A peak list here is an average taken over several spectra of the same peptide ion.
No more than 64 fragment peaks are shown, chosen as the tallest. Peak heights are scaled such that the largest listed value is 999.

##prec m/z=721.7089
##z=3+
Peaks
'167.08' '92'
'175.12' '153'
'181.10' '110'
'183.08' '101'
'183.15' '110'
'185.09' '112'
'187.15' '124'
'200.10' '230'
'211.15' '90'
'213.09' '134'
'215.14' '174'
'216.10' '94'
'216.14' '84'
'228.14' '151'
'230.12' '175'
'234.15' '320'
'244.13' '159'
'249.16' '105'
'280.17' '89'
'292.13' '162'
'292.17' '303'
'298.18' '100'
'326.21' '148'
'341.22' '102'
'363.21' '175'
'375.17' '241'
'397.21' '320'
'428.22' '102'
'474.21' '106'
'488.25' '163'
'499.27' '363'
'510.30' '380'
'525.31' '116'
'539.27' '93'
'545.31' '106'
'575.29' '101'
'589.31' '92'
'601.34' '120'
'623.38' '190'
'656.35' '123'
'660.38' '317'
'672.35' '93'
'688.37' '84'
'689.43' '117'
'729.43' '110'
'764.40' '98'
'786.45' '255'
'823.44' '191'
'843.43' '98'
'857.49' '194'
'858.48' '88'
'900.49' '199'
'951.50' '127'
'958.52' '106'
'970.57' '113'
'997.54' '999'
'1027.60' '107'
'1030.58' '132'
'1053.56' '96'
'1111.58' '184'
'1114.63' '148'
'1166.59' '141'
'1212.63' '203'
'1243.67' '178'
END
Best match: YKAPSLYQTNPNYILYSK
Conf.: high
Modifications: none; Monoisotopic mass: 2162.1048 Da; Share of listed intensity explained: 61%; Backbone bonds with an ion: 13 of 17; Source protein: Ferrienterobactin receptor (fepA, P05825); Protein positions: 488-505; Order not fixed by the main ion series: Y1-K2, P4-L6, S17-K18
Peaks accounted for: {"y8": 997.54, "y4": 510.30, "y8^2": 499.27, "y2": 234.15, "y3": 397.21, "b6": 660.38, "b2": 292.17, "y6": 786.45, "internal-PNY": 375.17, "y10": 1212.63, "y7": 900.49, "b7": 823.44, "y5": 623.38, "y9": 1111.58, "internal-QT": 230.12, "b3": 363.21, "internal-PNYI": 488.25, "internal-YQ": 292.13, "b10": 1166.59, "b8": 951.50, "internal-PNYIL": 601.34, "internal-PS": 185.09, "b10-NH3^2": 575.29, "internal-PSL": 298.18, "internal-PNYILY": 764.40, "y14-H2O^2": 843.43, "internal-TN": 216.10, "internal-PS-H2O": 167.08, "internal-PSLYQ": 589.31, "internal-PSL-H2O": 280.17, "y2-H2O": 216.14}

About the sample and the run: The origin of the sample is Escherichia coli. Fragmentation by HCD.